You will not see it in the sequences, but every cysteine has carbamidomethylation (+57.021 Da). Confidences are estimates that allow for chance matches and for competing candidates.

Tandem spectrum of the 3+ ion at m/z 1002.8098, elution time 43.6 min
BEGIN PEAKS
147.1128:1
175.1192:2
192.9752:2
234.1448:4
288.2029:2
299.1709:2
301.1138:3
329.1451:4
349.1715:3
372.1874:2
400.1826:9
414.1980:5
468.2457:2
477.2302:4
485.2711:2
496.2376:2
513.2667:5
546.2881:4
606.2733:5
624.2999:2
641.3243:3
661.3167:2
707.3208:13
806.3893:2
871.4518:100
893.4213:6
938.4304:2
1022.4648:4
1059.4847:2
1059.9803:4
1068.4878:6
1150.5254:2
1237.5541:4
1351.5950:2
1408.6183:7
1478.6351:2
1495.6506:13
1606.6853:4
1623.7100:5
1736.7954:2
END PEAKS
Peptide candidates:
* EAKVQ[Deamidated]WKVDNALQSGNSQESVTEQDSK [tentative, 40%]
* EAKVQWKVDNALQSGNSQESVTEQDSK isolated at M+1 [doubtful, 25%]
* EAKVQWKVDN[Deamidated]ALQSGNSQESVTEQDSK [doubtful, 25%]
Neutral mass: 3005.408 Da
What each peak is for the leading candidate: {"y14": 1495.65, "y6": 707.32, "internal VDNA": 400.18, "y13": 1408.62, "y8": 893.42, "y20++": 1068.49, "y15": 1623.71, "internal DNAL": 414.20, "y5": 606.27, "internal VDN": 329.15, "y2": 234.14, "y4": 477.23, "y15-NH3": 1606.69, "y11": 1237.55, "y20-NH3++": 1059.98, "y9": 1022.46, "internal DNA": 301.11, "y3": 349.17, "y10": 1150.53, "y14-NH3": 1478.64, "b6++": 372.19, "y7": 806.39, "y16": 1736.80, "internal NAL": 299.17, "y12": 1351.60, "y20-H2O++": 1059.48, "y1": 147.11}

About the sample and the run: Source organism: Homo sapiens. Conditions of this sample: material: saliva; clinical group: healthy; fraction: 6. Proteins were proteolysed with trypsin. Ions fragmented via HCD.